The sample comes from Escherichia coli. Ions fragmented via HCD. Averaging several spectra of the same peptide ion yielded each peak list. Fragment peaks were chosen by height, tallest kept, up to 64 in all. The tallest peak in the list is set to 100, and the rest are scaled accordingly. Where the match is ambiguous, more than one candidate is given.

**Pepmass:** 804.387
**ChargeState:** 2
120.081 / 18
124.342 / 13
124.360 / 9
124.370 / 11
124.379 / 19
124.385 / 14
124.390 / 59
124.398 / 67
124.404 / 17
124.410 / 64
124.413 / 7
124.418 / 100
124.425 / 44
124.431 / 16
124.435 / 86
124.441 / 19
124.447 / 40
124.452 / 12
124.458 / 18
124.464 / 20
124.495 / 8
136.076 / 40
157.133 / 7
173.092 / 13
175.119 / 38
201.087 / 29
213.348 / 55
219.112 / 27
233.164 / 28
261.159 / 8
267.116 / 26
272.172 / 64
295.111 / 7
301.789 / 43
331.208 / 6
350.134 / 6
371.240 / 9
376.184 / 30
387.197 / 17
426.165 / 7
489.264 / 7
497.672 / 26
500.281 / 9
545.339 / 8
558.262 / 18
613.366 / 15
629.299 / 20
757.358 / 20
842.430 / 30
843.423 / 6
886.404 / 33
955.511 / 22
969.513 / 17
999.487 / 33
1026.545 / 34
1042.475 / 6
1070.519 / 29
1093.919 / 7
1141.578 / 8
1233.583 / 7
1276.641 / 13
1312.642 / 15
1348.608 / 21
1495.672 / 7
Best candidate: AEMSYAIC(+57.02)HTLGVR (0.99)
Mods: carbamidomethylation on C8 | Chemical formula: C68H110N20O21S2 | Calculated mass: 1606.7596 Da | Intensity explained: 16% | Source protein: 5,10-methylenetetrahydrofolate reductase (metF, P0AEZ1) | Residues: 280-293
Fragment annotation: 136.076 -> imm(Y) | 173.092 -> a_2 | 175.119 -> y_1 | 201.087 -> b_2 | 331.208 -> y_3 | 545.339 -> y_5 | 842.430 -> y_7 | 843.423 -> y_7 isotope | 955.511 -> y_8 | 1026.545 -> y_9 | 1276.641 -> y_11